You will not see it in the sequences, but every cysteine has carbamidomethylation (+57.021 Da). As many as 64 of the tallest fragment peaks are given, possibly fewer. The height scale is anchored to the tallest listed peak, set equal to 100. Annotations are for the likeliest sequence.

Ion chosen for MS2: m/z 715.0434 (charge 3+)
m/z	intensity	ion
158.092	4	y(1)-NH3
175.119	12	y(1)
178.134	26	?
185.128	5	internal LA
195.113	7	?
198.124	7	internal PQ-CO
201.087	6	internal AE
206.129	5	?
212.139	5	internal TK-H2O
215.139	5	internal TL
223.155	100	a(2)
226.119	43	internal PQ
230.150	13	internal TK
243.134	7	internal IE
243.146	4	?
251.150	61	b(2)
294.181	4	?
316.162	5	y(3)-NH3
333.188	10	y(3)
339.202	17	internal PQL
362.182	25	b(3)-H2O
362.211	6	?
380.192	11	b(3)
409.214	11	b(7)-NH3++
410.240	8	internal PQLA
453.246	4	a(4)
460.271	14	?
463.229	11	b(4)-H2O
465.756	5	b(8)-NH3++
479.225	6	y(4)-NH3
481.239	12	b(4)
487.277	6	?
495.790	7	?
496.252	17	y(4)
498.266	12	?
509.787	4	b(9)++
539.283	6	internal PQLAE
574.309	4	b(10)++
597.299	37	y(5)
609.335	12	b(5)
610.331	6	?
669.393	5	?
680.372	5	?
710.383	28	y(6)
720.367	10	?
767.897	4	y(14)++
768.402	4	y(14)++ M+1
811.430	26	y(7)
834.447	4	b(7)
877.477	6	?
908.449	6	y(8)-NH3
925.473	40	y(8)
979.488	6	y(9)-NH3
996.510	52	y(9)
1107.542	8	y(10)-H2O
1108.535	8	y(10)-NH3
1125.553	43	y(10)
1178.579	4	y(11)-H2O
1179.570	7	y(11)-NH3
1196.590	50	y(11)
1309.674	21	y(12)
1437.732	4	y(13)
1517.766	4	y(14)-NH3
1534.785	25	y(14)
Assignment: HIETKPQLAEANTLTYGTR [high]
Modified residues: none
Formula: C93H151N27O31
Monoisotopic mass: 2142.1069 Da
Precursor mass error: +0.7 ppm
Bond coverage: 16 of 18

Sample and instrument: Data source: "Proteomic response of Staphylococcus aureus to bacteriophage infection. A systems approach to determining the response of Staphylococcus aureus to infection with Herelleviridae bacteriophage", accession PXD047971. Organism(s): Staphylococcus aureus. Conditions of this sample: strain: SA191REV (sequence type 239); material: cells; medium: LB. Enzyme: trypsin. Spectrometer: Q Exactive HF.